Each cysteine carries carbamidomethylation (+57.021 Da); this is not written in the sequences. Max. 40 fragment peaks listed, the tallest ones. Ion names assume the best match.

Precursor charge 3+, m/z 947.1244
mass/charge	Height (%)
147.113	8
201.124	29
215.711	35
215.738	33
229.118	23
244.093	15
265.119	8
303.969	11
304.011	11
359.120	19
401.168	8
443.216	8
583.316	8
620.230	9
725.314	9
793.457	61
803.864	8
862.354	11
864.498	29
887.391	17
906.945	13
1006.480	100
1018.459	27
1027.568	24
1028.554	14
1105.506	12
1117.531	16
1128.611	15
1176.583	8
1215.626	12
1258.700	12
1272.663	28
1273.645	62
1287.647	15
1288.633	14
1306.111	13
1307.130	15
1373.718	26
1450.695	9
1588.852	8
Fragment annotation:
y1 +K 147.113
y5 583.316
y7 +PI 793.457
y8 +A 864.498
y9 +Y 1027.568
y10 +T 1128.611
y11 +S 1215.626
y12 +G 1272.663
y13 +T 1373.718
y24²⁺ 1306.111
b2 +VE 229.118
b4 +GD 401.168
b8 862.354
a2 201.124
Likeliest peptide: VEGDTCSLNEFTITGSTYAPIGEIHK (prob. 0.90)
Modified residues: only the fixed ones
Share of listed intensity explained: 37%
Cleavages seen: 12 of 25
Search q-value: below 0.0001
Protein match: Calcium-transporting ATPase (ATP2A2, A0AAA9T933)
Location: 372-397
Organism: Bos taurus
Measured neutral mass: 2838.351 Da
Residues whose order the peaks leave open: V1-E2, G3-D4, T5-L8, N9-I13, P20-I21, G22-H25
Further peaks fit a co-eluting peptide: DQDFNPAVPLAENFCR, 2+, precursor 946.94. Ions: b2 244.093, b3 359.120, b5 620.230, b8 887.391, y8 1006.480, y10 1176.583, y11 1273.645

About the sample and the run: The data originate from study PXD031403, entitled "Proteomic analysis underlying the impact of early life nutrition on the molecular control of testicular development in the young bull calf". Organism: Bos taurus. The sample: material: testes parenchyma. Enzyme: trypsin. The spectra come from Q Exactive, and fragmentation was by HCD.